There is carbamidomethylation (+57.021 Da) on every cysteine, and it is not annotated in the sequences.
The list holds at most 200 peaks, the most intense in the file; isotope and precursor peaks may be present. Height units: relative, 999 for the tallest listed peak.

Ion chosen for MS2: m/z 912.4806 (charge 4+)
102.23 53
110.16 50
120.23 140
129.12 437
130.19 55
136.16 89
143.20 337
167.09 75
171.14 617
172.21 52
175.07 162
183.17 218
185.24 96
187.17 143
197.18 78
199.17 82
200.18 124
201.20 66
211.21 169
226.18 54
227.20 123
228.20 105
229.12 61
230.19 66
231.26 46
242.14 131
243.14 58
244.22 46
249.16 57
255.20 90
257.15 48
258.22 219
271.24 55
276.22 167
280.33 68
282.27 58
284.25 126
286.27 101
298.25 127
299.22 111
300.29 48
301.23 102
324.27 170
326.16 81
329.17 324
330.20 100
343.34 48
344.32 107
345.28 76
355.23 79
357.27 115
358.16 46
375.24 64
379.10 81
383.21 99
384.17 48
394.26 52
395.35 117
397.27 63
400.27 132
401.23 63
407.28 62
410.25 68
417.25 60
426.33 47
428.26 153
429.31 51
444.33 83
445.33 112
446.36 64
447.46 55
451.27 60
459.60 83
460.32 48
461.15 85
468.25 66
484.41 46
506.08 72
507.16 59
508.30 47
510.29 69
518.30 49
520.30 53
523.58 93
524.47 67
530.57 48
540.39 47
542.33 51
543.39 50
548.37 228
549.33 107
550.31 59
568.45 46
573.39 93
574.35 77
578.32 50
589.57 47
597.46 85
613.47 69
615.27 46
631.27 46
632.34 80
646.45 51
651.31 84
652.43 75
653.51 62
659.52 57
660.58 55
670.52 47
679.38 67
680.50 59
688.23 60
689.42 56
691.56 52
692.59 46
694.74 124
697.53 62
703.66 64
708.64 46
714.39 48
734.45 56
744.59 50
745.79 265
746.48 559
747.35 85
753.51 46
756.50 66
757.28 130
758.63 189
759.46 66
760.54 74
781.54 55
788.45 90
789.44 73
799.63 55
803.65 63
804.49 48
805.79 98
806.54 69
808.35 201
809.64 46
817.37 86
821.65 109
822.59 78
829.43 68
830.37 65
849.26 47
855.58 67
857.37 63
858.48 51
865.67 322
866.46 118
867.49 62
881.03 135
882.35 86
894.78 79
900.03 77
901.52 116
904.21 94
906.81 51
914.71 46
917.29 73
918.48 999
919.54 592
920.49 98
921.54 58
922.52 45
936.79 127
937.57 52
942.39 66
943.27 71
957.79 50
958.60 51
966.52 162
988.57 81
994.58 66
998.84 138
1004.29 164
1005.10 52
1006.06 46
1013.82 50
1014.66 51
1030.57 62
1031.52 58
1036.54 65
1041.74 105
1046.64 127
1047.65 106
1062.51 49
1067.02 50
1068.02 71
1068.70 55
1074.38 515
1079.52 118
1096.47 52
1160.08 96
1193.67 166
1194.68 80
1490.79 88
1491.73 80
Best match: VAAGEPLLAQQHIEGHYQVDPSLFKPSADFLLR (prob. 0.99)
Mods: none
Formula: C167H256N44O48
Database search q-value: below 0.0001
Residues whose order the peaks leave open: V1-A2, G4-E5, P6-I13, E14-G15, Y17-D20, P21-L23, P26-S27, A28-D29, F30-L32
Peak annotations:
- Imm-H, 110.16
- Imm-F, 120.23
- Imm-Y, 136.16
- a2, 143.20
- b2, 171.14
- y1, 175.07
- b3, 242.14
- a5, 400.27
- b5-H2O, 410.25
- b5, 428.26
- b5 isotope, 429.31
- y4, 548.37
- y4 isotope, 549.33
- y10 2+, 597.46
- y6, 734.45
- y8-NH3, 901.52
- y8, 918.48
- y8 isotope, 919.54
- y17 2+, 998.84
- y9, 1046.64
- y9 isotope, 1047.65
- y18 2+, 1067.02
- y28 3+, 1074.38
- b20 2+, 1079.52
- y20 2+, 1160.08
- y10, 1193.67
- y10 isotope, 1194.68
- y13, 1490.79
- y13 isotope, 1491.73

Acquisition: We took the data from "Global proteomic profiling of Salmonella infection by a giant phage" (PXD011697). The biological source of the sample is Salmonella phage SPN3US. Protein digestion was performed with trypsin. Instrument of acquisition: Orbitrap Fusion Lumos. Expect fragment mass errors of up to 0.5 m/z.